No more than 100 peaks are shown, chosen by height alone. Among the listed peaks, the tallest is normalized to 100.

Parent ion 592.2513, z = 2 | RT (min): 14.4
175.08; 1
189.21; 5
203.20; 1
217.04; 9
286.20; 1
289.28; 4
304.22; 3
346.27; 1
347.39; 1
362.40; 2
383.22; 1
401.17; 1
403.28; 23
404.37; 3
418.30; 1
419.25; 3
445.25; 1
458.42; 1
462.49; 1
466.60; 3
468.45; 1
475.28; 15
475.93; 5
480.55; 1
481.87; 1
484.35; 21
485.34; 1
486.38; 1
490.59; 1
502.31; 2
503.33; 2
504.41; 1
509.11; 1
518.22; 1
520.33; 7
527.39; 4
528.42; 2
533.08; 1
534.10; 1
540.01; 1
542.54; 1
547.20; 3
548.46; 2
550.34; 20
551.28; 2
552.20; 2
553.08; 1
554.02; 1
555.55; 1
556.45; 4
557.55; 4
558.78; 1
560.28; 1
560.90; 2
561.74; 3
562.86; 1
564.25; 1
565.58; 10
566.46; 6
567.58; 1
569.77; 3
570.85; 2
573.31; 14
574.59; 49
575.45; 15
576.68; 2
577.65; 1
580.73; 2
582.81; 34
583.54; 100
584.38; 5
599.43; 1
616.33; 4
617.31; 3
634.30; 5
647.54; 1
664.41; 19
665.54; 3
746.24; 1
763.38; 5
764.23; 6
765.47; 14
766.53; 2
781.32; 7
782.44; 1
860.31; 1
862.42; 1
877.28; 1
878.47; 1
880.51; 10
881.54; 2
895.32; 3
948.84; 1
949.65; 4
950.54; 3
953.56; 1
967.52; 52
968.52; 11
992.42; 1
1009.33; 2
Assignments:
  289.28 y2
  403.28 y3
  550.34 y4
  664.41 y5
  765.47 y6
  880.51 y7
  967.52 y8
  484.35 y8²⁺
  217.04 b2
  304.22 b3
  419.25 b4
  520.33 b5
  634.30 b6
  781.32 b7
  895.32 b8
  475.28 y8-H2O²⁺
  502.31 b5-H2O
  616.33 b6-H2O
  763.38 b7-H2O
  189.21 a2
  583.54 precursor-H2O²⁺
  404.37 y3+i
  551.28 y4+i
  665.54 y5+i
  766.53 y6+i
  782.44 b7+i
  881.54 y7+i
  968.52 y8+i
Peptide: SESDTNFNNR (prob. 0.99)
Mods: none
Calculated monoisotopic mass: 1182.4901 Da
Protein match: Glutaminase (glsA, Q8A4M8)
Location: 164-173
Taxon: Bacteroides thetaiotaomicron
Neutral mass: 1182.488 Da
Residues whose order the peaks leave open: S1-E2, N9-R10

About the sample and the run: Organism(s): Bacteroides thetaiotaomicron. Bacteroides thetaiotaomicron strain 3731 was grown on seaweed-derived carrageenan or galactose as the sole carbon source, in triplicate. Soluble, secreted and membrane proteomes were enriched and analysed by LC-MS/MS to find proteins used in seaweed polysaccharide degradation. Sample details: strain: 3731. Peptides were produced with trypsin as the protease. Instrument: LTQ Orbitrap Classic; fragmentation: CID. Fragment m/z values are accurate only to about 0.5.